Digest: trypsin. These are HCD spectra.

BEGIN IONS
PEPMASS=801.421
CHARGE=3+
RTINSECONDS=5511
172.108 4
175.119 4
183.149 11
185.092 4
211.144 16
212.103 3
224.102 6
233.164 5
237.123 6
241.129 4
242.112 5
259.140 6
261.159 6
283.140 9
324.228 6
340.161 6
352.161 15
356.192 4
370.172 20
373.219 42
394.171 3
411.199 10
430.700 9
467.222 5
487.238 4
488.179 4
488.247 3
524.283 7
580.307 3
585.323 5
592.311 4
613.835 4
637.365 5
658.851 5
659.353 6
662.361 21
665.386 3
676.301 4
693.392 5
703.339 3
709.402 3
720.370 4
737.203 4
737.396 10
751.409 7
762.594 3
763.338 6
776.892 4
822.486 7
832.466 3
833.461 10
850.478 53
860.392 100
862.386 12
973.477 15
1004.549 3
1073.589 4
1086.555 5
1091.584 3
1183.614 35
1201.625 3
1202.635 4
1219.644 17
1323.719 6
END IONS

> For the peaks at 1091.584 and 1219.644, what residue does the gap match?
Gap: 128.060 | Match: glutamine (Q) | Residue mass: 128.059

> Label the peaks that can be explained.
y1: 175.119
y3: 373.219
y4: 488.247
y7: 763.338
y8: 860.392
y8++: 430.700
y9: 973.477
y9++: 487.238
y10: 1086.555
y11: 1183.614
y11++: 592.311
y15++: 776.892
b2: 211.144
b5: 524.283
b6: 637.365
b8: 751.409
b9: 850.478
b11: 1004.549
b12: 1091.584
b13: 1219.644
y2-NH3: 259.140
y3-NH3: 356.192
b9-H2O: 832.466
b13-H2O: 1201.625
a2: 183.149
a9: 822.486
internal PS: 185.092
internal PN: 212.103
internal PGS-H2O: 224.102
internal PGS: 242.112
internal PLL: 324.228
internal PNQ: 340.161
internal PGSQ: 370.172
internal PNQA: 411.199
internal PGSQP: 467.222
internal PSGMD: 488.179
internal PGSQPL: 580.307
b13-H2O isotope: 1202.635

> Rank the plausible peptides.
IPNQALGGVPGSQPLLPSGMDPTR, firm, 98%